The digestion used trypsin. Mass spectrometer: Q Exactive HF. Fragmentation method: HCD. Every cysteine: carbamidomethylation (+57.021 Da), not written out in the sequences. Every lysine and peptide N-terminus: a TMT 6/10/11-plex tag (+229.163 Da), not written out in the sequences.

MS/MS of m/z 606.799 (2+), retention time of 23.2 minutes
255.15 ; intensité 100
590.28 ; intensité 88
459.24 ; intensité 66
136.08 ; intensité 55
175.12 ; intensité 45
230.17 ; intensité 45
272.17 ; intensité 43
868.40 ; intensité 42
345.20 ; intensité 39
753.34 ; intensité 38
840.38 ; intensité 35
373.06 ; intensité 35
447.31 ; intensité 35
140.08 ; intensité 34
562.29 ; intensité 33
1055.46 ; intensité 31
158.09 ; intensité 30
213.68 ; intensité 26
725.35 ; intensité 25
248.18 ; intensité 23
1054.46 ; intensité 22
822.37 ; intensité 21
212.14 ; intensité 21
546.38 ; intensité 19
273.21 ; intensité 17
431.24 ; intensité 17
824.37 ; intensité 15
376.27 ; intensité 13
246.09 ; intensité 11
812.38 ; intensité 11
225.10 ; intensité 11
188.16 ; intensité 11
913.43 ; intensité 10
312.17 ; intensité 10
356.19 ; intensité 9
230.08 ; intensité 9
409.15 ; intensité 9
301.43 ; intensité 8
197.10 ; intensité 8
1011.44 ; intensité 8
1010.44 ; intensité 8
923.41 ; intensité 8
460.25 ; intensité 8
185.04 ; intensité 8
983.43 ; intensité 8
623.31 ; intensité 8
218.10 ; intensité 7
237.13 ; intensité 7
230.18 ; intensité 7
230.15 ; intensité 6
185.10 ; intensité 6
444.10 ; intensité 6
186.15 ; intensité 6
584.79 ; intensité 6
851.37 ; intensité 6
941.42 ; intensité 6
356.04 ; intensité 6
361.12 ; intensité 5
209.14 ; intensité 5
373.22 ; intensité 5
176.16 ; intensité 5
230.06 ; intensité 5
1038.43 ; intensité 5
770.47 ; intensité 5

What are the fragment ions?
175.12 = y1, 272.17 = y2, 373.22 = y3, 460.25 = y4, 623.31 = y5, 868.40 = y7, 345.20 = b1, 459.24 = b2, 590.28 = b3, 753.34 = b4, 840.38 = b5, 941.42 = b6, 158.09 = y1-17, 255.15 = y2-17, 356.19 = y3-17, 851.37 = y7-17, 822.37 = b5-18, 923.41 = b6-18, 431.24 = a2, 562.29 = a3, 725.35 = a4, 812.38 = a5, 913.43 = a6, 218.10 = internal NM-28, 246.09 = internal NM, 409.15 = internal NMY, 136.08 = immonium Y, 230.17 = cleaved tag

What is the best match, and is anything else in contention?
N(+0.98)NMYSTPR (0.99)

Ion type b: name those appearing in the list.
b1, b2, b3, b4, b5 and b6.

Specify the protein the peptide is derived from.
Glutamate receptor ionotropic, NMDA 2A (Grin2a, P35436), residues 1436 to 1443.

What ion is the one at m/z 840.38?
The identity of the m/z 840.38 peak is b5: the first 5 residues (NNMYS), charge 1+.